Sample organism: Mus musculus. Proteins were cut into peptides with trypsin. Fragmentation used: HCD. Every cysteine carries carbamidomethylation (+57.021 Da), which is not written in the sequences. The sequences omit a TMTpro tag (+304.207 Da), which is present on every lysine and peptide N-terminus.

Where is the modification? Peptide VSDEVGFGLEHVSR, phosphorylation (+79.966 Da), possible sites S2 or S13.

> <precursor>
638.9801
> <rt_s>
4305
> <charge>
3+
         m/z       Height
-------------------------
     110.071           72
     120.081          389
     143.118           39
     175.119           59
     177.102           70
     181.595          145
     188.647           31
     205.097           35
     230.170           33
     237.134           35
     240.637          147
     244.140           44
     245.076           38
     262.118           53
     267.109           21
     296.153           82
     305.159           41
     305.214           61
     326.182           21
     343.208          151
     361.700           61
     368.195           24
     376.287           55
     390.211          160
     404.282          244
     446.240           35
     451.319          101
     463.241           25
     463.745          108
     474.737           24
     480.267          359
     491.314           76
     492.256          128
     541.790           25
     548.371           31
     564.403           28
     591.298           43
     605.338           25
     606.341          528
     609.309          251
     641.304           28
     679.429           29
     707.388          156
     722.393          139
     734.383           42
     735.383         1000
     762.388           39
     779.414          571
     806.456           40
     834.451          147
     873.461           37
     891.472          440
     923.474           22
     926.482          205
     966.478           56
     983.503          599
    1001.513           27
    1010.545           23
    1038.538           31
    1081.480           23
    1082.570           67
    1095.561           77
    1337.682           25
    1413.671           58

What is seen for b3 at 606.341, b4 at 735.383 and b6 at 891.472 fits S13 and does not fit S2. The site is S13, and the peptide is written VSDEVGFGLEHVS[+79.9663]R.

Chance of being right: 0.99
Explained peaks:
| m/z | ion |
|---|---|
| 110.071 | imm H |
| 120.081 | imm F |
| 175.119 | y1 |
| 177.102 | internal-GF-CO |
| 205.097 | internal-GF |
| 237.134 | internal-HV |
| 240.637 | y4-H3PO4²⁺ |
| 244.140 | y2-H3PO4 |
| 245.076 | internal-DE |
| 262.118 | internal-GFG |
| 267.109 | internal-EH |
| 305.159 | y5-H3PO4²⁺ |
| 305.214 | whole tag |
| 343.208 | y3-H3PO4 |
| 361.700 | y6-H3PO4²⁺ |
| 376.287 | a1 |
| 390.211 | y7-H3PO4²⁺ |
| 404.282 | b1 |
| 463.745 | y8-H3PO4²⁺ |
| 480.267 | y4-H3PO4 |
| 491.314 | b2 |
| 492.256 | y9-H3PO4²⁺ |
| 541.790 | y10-H3PO4²⁺ |
| 606.341 | b3 |
| 609.309 | y5-H3PO4 |
| 707.388 | a4 |
| 722.393 | y6-H3PO4 |
| 735.383 | b4 |
| 779.414 | y7-H3PO4 |
| 806.456 | a5 |
| 834.451 | b5 |
| 873.461 | b6-H2O |
| 891.472 | b6 |
| 926.482 | y8-H3PO4 |
| 983.503 | y9-H3PO4 |
| 1010.545 | a7 |
| 1038.538 | b7 |
| 1081.480 | y9 |
| 1082.570 | y10-H3PO4 |
| 1095.561 | b8 |
| 1337.682 | b10 |
| 1413.671 | y13-H3PO4 |